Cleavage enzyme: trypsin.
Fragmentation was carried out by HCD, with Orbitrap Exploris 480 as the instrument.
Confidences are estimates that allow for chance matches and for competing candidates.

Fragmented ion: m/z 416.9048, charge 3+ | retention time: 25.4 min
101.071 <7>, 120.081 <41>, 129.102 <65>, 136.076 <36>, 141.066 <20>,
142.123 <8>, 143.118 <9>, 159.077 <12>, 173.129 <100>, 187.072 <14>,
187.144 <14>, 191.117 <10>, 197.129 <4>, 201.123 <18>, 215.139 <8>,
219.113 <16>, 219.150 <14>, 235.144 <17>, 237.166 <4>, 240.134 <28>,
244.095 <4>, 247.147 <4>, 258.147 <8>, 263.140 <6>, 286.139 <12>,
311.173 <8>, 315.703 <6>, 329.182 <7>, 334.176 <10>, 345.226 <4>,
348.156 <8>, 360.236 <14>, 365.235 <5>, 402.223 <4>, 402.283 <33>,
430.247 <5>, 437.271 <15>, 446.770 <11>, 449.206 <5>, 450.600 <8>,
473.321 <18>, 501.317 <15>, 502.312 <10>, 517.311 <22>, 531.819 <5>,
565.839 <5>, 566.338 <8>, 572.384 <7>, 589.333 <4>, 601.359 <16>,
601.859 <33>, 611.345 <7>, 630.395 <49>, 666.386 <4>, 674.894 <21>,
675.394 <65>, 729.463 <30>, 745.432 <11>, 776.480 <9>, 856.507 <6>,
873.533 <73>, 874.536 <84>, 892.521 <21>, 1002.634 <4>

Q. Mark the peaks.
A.
402.283 → y3 +VRK
517.311 → y4 +D
630.395 → y5 +L
315.703 → y5++
729.463 → y6 +V
365.235 → y6++
892.521 → y7 +Y
446.770 → y7++
531.819 → y9++ +GL
589.333 → y10++ +D
187.072 → b2 +AD
244.095 → b3 +G
129.102 → y1-H2O
159.077 → a2
286.139 → internal DGL
334.176 → internal GLY
449.206 → internal DGLY
136.076 → immonium Y

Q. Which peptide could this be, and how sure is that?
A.
* ADGLYVLDVRK: 0.99
Probable second peptide in the scan: ITVFAEKPGFVIGRK/4 at m/z 416.25, with b2 215.139, y3 360.236, y4 473.321, y7 776.480, y8 873.533